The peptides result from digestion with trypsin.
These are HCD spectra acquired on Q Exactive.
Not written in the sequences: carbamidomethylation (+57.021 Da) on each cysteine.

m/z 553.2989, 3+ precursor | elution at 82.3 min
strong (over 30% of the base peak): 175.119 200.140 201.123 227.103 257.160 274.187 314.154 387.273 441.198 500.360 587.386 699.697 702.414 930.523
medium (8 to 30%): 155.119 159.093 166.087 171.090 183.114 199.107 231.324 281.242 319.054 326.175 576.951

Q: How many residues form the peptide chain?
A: 15 amino acid residues.

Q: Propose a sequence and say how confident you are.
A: MSLAPEVDLDSLIVR
Match confidence: secure, 99%

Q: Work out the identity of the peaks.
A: y1+ 175.119, y2+ 274.187, y3+ 387.273, y4+ 500.360, y5+ 587.386, y6+ 702.414, y8+ 930.523, y2-NH3+ 257.160, b3-H2O+ 314.154, internal-SL-H2O 183.114, internal-PE-CO 199.107, internal-SL 201.123, internal-PE 227.103, internal-PEVD 441.198

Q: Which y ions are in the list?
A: y1, y2, y3, y4, y5, y6 and y8.

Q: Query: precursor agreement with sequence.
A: The m/z calculates to 553.2992, so the error is -0.5 ppm.